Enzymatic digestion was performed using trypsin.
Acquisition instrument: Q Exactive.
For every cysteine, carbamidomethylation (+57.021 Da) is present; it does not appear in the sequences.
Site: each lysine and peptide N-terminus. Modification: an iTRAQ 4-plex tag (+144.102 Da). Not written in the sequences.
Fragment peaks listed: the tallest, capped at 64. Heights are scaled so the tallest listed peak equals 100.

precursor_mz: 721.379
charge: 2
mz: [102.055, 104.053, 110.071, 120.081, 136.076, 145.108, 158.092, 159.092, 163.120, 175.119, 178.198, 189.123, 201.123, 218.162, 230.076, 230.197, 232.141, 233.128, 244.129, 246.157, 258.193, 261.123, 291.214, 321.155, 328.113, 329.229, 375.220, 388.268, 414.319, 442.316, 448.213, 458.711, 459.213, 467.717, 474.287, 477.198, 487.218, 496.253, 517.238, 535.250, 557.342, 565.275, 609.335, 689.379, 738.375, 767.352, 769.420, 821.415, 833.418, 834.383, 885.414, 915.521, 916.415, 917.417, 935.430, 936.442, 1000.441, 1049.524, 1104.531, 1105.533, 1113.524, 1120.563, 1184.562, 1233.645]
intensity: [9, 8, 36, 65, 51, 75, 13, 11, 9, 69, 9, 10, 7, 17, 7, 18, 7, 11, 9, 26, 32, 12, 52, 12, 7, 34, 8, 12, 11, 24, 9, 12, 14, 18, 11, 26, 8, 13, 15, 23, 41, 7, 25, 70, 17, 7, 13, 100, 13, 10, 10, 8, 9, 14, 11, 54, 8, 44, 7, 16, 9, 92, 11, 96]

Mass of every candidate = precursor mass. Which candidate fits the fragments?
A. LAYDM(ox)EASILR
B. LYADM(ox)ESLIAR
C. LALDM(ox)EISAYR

C fits best. Matched b and y ions by option: 5 for A, 4 for B and 13 for C.

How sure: high
Peak labels:
ion	m/z
y7-64	821.42
y10-64	1120.56
intact tag	145.11
prec-64^2	689.38
y1	175.12
y8-64	936.44
imm. Y	136.08
y9-64	1049.52
b4	557.34
b2	329.23
b1	258.19
M(ox)EIS internal	477.20
y5	609.34
b3	442.32
a1	230.20
y6	738.38
b6	833.42
y1-17	158.09
b6-64	769.42
y4	496.25
y2-17	321.16
y10	1184.56
a3	414.32
y7	885.41
y9	1113.52
imm. E	102.06
imm. M	104.05
y8	1000.44